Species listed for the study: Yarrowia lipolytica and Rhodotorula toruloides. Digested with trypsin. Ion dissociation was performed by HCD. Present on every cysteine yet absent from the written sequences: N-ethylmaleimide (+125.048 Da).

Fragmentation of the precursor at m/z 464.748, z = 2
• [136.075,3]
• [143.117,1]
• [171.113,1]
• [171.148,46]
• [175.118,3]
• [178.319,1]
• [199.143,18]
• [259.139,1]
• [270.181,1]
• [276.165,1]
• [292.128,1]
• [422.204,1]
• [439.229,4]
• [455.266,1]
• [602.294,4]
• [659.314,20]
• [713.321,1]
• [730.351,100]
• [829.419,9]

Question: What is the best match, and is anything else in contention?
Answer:
* VVAGYYTR 99%

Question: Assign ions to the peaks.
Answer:
730.351,y6
171.148,a2
659.314,y5
199.143,b2
829.419,y7
439.229,y3
602.294,y4
136.075,Imm-Y
175.118,y1
270.181,b3
422.204,y3-NH3
259.139,y2-NH3
276.165,y2
171.113,internal-VA
713.321,y6-NH3
292.128,internal-AGY
143.117,internal-VA-CO

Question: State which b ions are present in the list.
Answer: b2 and b3.

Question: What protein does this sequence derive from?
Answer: 26S proteasome regulatory subunit N5 (Rt10032_c05g2526, A0A511KDP5, Rhodotorula toruloides), residues 367 to 374; the same sequence is also encoded elsewhere (other genes: 2).